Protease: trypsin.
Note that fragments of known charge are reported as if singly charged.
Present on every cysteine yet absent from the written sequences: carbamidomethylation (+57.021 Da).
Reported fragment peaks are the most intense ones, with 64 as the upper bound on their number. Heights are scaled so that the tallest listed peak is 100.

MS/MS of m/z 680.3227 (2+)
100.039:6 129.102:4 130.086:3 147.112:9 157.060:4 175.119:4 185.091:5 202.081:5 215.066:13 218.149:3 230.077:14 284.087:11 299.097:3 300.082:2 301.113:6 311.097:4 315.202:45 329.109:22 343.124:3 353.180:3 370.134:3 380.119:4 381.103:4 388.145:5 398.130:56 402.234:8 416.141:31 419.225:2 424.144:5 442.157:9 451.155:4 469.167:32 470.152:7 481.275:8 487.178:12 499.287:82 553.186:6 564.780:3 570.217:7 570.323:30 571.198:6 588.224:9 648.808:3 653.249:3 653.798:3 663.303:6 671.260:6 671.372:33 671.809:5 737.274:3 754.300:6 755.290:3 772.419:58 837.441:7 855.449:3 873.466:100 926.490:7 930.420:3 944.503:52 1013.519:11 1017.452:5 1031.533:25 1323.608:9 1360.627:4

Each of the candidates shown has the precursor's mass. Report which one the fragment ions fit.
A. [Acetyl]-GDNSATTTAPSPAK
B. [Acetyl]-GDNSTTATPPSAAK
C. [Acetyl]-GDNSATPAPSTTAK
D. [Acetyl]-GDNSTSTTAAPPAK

[Acetyl]-GDNSATTTAPSPAK, option A. Matched b and y ions: 17 for A, 10 for B, 12 for C and 9 for D.

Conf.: 0.99
Annotated peaks:
y9 873.466
y5 499.287
y8 772.419
b4-H2O 398.130
y10 944.503
y3 315.202
y7 671.372
b5-H2O 469.167
b4 416.141
y6 570.323
y11 1031.533
b3 329.109
DN internal 230.077
b2 215.066
b5 487.178
y11-H2O 1013.519
y1 147.112
b6 588.224
y4 402.234
y5-H2O 481.275
b6-H2O 570.217
b5-NH3 470.152
y10-H2O 926.490
b6-NH3 571.198
b1 100.039
b7-H2O 671.260
a3 301.113
PS internal 185.091
a4 388.145
precursor-NH3++ 671.809
NS internal 202.081
y1-H2O 129.102
b3-H2O 311.097
APSP internal 353.180
y9-H2O 855.449
y12-NH3++ 564.780
y1-NH3 130.086
y2 218.149